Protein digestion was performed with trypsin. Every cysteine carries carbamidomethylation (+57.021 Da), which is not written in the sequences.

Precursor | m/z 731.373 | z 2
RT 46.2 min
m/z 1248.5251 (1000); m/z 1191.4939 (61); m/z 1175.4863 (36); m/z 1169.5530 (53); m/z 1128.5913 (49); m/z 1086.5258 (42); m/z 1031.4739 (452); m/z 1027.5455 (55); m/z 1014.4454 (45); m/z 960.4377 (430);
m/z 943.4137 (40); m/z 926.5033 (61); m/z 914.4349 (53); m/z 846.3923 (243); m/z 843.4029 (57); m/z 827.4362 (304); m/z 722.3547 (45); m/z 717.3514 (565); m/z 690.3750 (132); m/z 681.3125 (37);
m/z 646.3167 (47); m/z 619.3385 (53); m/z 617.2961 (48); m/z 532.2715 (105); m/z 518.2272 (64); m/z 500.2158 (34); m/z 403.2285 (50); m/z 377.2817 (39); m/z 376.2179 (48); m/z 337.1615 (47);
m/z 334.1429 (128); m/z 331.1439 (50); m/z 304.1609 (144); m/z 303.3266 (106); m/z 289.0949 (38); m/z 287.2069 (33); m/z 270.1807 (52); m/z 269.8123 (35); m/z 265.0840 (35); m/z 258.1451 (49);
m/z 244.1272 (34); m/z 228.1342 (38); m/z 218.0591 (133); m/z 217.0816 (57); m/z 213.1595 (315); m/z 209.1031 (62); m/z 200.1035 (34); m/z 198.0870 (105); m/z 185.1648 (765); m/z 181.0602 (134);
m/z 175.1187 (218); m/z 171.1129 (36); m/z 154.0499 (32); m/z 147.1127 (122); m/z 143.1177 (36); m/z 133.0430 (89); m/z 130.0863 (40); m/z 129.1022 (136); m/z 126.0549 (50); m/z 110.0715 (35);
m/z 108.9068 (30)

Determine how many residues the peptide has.
The peptide has 14 residues.

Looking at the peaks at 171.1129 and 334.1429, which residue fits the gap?
Here the gap is 163.0300, a match for methionine (M) with dioxidation with its residue mass of 163.0303.

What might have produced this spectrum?
GLM(diox)TTVHAATATQK
ID confidence: 90%

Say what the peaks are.
Imm-H: 110.0715
y1-H2O: 129.1022
y1-NH3: 130.0863
a2: 143.1177
y1: 147.1127
b2: 171.1129
internal-AAT: 244.1272
y2-NH3: 258.1451
b3: 334.1429
y3: 376.2179
b5-H2O: 518.2272
b6-H2O: 617.2961
y6: 619.3385
y12(2+): 646.3167
y7: 690.3750
y8: 827.4362
b8: 843.4029
b9: 914.4349
y9: 926.5033
y10: 1027.5455
b11: 1086.5258
y11: 1128.5913
b12-H2O: 1169.5530

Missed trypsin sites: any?
There are none.

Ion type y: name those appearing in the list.
y1, y3, y6, y7, y8, y9, y10, y11 and y12.

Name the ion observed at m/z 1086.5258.
Peak m/z 1086.5258 -> b11: the first 11 residues (GLMTTVHAATA), charge 1+.

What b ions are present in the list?
b2, b3, b8, b9 and b11.